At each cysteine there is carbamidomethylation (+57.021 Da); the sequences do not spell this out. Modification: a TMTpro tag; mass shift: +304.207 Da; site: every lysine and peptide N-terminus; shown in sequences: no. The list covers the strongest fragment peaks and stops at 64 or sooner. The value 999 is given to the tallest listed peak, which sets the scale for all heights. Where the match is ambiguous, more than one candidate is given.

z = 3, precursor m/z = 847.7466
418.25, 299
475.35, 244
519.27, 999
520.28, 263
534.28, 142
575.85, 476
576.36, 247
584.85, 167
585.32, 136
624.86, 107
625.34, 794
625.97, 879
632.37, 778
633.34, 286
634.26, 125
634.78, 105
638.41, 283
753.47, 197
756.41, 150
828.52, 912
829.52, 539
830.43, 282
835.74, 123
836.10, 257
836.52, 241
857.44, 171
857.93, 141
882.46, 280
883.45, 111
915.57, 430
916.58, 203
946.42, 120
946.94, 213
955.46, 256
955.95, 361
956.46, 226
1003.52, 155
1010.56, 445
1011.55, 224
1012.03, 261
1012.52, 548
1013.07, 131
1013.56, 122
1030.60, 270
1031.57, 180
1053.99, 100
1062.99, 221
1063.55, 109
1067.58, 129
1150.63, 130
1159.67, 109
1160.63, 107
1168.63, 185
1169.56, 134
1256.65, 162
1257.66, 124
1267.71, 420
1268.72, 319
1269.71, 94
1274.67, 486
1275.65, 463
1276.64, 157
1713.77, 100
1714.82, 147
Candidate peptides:
- AVYDEQGTVDEDSPVLTQDR	almost certain, 99%
Modifications: only the fixed ones | Calculated mass: 2540.2203 Da | Mass error: -0.9 ppm | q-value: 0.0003 | Protein match: DnaJ homolog subfamily C member 9 (DNAJC9, Q8WXX5) | Organism: Homo sapiens | Stretches of unproven order: A1-V2, P14-V15, Q18-R20
Fragment assignments: {"418.25": "y3+", "475.35": "b2+", "519.27": "y4+", "520.28": "y4+ 13C", "584.85": "b8++", "632.37": "y5+", "633.34": "y5+ 13C", "638.41": "b3+", "753.47": "b4+", "756.41": "b11++", "828.52": "y7+", "829.52": "y7+ 13C", "857.44": "b13++", "882.46": "b5+", "883.45": "b5+ 13C", "915.57": "y8+", "916.58": "y8+ 13C", "955.95": "b15++", "1010.56": "b6+", "1011.55": "b6+ 13C", "1012.03": "b16++", "1030.60": "y9+", "1031.57": "y9+ 13C", "1067.58": "b7+", "1150.63": "b8-H2O+", "1159.67": "y10+", "1168.63": "b8+", "1169.56": "b8+ 13C", "1256.65": "y11-H2O+", "1257.66": "y11-H2O+ 13C", "1267.71": "b9+", "1268.72": "b9+ 13C", "1274.67": "y11+", "1275.65": "y11+ 13C", "1713.77": "b13+"}

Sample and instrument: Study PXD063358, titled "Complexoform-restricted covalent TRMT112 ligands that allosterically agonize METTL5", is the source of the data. The sample was sourced from Homo sapiens. Experimental condition: strain: Ramos; material: cells; extract: streptavidin enrichment of probe-labelled proteins (protein-directed ABPP); method: TMT multiplex, MS3, Orbitrap; multiplexed conditions: DMSO or competitors FWG-1A, FWG-1B, FWG-2A, FWG-2B (50 µM, 3 h) followed by alkyne probes FWG-3A, FWG-3B, FWG-4A, FWG-4B (10 µM, 1 h); fraction: 03. Protein digestion was performed with trypsin. The technique used to fragment the peptides was CID. Fragment m/z values are accurate only to about 0.5.